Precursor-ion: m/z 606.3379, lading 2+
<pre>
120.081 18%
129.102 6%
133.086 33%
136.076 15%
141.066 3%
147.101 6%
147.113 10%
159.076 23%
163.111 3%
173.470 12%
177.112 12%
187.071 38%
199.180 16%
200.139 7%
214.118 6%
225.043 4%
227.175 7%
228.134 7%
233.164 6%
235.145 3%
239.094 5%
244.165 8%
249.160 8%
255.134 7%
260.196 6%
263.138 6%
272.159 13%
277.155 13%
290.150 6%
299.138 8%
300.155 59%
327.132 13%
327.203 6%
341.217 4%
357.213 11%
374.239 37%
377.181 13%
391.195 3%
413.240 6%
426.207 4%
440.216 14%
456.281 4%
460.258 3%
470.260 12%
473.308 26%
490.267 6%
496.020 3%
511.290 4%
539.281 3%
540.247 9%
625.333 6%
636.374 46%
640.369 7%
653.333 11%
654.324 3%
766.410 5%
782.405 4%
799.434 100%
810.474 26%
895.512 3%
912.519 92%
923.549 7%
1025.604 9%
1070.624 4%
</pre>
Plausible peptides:
  DAILYYVNLK, 99%
Mods: none | Elemental formula: C58H90N12O16 | Share of listed intensity explained: 74% | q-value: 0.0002 | Source protein: Alpha-1B-glycoprotein (A1bg, Q19LI2) | Stretches of unproven order: D1-A2
Assigned peaks:
129.102 y1-H2O
136.076 immonium Y
147.113 y1
159.076 a2
187.071 b2
199.180 int(IL-CO)
200.139 int(NL-CO)
214.118 int(VN)
227.175 int(IL)
228.134 int(NL)
235.145 int(YV-CO)
249.160 int(LY-CO)
260.196 y2
263.138 int(YV)
272.159 a3
277.155 int(LY)
299.138 int(YY-CO)
300.155 b3
327.132 int(YY)
327.203 int(VNL)
357.213 y3-NH3
374.239 y3
377.181 int(YVN)
413.240 b4
440.216 int(LYY)
456.281 y4-NH3
473.308 y4
490.267 int(YVNL)
540.247 int(YYVN)
636.374 y5
782.405 y6-NH3
799.434 y6
912.519 y7
1025.604 y8

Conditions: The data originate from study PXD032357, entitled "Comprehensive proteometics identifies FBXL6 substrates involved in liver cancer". The sample was taken from Mus musculus. Experimental condition: material: liver tissue; health: tumour-adjacent tissue. Proteolysis was carried out with trypsin. The measurements used Orbitrap Fusion as the mass spectrometer and HCD for fragmentation.